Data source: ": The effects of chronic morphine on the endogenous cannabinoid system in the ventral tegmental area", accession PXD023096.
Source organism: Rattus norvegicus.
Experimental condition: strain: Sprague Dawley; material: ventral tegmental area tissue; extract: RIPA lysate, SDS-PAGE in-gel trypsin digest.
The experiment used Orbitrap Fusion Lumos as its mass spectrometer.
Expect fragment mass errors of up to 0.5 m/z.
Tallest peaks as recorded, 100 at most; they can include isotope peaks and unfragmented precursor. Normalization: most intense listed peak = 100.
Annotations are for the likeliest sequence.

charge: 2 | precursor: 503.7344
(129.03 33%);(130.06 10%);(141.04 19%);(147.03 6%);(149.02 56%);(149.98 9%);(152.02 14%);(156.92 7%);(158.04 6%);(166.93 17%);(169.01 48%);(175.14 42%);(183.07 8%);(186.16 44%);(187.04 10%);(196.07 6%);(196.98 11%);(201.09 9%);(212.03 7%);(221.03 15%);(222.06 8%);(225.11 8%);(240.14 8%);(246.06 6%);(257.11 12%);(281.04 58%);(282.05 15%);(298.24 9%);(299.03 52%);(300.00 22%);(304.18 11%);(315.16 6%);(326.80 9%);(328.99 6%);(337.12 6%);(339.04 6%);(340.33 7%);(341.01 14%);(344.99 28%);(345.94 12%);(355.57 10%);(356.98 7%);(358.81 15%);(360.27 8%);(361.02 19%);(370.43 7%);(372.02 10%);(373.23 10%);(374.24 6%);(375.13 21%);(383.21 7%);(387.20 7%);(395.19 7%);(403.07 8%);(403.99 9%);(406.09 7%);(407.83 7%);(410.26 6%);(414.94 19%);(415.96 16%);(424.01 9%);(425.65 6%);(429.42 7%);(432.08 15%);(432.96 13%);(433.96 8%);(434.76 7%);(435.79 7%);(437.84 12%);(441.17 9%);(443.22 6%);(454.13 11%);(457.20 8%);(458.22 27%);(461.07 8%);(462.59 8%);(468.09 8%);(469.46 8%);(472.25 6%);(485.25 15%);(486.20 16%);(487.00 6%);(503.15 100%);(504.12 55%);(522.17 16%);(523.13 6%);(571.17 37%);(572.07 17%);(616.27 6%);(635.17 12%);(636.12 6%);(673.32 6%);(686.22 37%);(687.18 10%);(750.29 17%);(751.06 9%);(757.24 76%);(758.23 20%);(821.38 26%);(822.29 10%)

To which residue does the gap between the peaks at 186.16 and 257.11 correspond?
Gap 70.95: alanine (A), residue mass 71.04.

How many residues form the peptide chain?
9 residues in total.

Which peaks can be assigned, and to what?
| m/z | ion |
|---|---|
| 169.01 | b2-NH3+ |
| 186.16 | b2+ |
| 175.14 | y1+ |
| 821.38 | y7+ |
| 375.13 | y3+ |
| 750.29 | y6+ |
| 522.17 | y4+ |
| 485.25 | b5+ |
| 257.11 | b3+ |
| 635.17 | y5+ |
| 304.18 | y2+ |
| 372.02 | b4+ |
| 822.29 | y7+ iso1 |
| 240.14 | b3-NH3+ |
| 523.13 | y4+ iso1 |
| 636.12 | y5+ iso1 |

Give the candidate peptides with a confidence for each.
GQADLM(+15.99)AER (prob. 0.99)

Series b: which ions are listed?
b2, b3, b4 and b5.

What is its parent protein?
Synaptic vesicle glycoprotein 2B (Sv2b, Q63564), residues 76 to 84.